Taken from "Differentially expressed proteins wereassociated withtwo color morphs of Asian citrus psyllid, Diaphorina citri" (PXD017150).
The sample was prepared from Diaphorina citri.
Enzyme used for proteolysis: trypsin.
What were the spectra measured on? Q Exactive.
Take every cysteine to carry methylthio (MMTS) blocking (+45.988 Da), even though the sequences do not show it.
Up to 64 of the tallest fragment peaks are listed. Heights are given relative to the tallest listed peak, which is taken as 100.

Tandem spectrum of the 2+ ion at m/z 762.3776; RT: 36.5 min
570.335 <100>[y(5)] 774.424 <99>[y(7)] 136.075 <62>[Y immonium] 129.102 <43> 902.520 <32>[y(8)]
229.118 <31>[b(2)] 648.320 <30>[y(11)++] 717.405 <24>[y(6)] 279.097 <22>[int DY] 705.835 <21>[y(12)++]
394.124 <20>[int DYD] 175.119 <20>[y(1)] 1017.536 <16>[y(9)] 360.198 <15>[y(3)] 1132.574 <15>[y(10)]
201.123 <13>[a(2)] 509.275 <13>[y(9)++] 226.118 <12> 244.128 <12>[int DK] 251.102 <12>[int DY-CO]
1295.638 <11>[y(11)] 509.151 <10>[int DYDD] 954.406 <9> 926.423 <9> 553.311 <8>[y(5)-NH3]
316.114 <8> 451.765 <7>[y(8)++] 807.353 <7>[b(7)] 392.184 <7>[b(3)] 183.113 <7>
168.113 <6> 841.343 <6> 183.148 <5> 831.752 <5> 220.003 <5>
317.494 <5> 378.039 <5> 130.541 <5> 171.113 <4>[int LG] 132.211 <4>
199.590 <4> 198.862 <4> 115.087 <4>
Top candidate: IDYDDKGFPLGQR
Probability correct: 0.99
Calculated monoisotopic mass: 1522.7416 Da; Explained intensity: 81%; Protein: Endocuticle structural glycoprotein SgAbd-2-like (LOC103514153, A0A1S3DGD9); Protein positions: 132-144; Species: Diaphorina citri; Measured neutral mass: 1522.741 Da